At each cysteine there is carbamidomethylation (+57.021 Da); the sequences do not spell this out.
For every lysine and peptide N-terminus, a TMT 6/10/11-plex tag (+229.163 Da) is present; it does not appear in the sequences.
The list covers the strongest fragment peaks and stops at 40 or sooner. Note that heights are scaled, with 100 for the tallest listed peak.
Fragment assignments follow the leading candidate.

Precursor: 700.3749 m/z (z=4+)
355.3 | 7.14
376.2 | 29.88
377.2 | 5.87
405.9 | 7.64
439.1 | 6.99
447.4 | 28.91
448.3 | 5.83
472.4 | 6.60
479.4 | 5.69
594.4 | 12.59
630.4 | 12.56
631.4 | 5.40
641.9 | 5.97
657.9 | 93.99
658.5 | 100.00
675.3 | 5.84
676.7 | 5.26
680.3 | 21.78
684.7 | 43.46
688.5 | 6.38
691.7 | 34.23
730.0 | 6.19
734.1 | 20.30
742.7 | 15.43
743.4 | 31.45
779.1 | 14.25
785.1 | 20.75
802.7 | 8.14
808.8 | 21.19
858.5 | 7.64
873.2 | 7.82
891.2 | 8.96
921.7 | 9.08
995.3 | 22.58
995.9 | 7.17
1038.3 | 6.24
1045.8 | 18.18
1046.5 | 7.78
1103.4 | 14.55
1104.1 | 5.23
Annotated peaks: 355.3 = y4^2+, 376.2 = y1, 377.2 = y1 M+1, 405.9 = y5^2+, 447.4 = y2, 448.3 = y2 M+1, 594.4 = y3, 630.4 = b4, 631.4 = b4 M+1, 657.9 = b8^2+, 742.7 = y10^2+, 858.5 = b6, 873.2 = b11^2+, 921.7 = y11^2+ or b12-H2O^2+, 995.3 = b13^2+, 1045.8 = b14^2+, 1103.4 = b15^2+
Plausible peptides:
#1 SSILLDVKPW(+31.99)DDETDM(+15.99)AK, highly likely, 85%
Formula: C114[13C]12H203N24[15N]3O41S; Calculated monoisotopic mass: 2797.4664 Da; Precursor error: +1.5 ppm; Bonds covered: 9 of 17; Source protein: Elongation factor 1-beta (EEF1B2, P24534); Order not shown by the fragments: S1-L4, L5-D6, V7-K8, P9-D11, D12-E13

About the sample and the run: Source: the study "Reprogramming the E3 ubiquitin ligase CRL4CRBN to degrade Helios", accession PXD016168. Sample: Homo sapiens. Sample details: run type: fraction series; strain: Jurkat; material: cells; health: T-cell acute lymphoblastic leukemia cell line; time: 4 hours; tmt channels: vehicle (DMSO) x3, ALV1 1 µM, ALV2 1 µM; fraction: 1. Protease for the digest: trypsin. Fragmentation was carried out by CID, with Orbitrap Fusion Lumos as the instrument. Fragment m/z values are accurate only to about 0.5.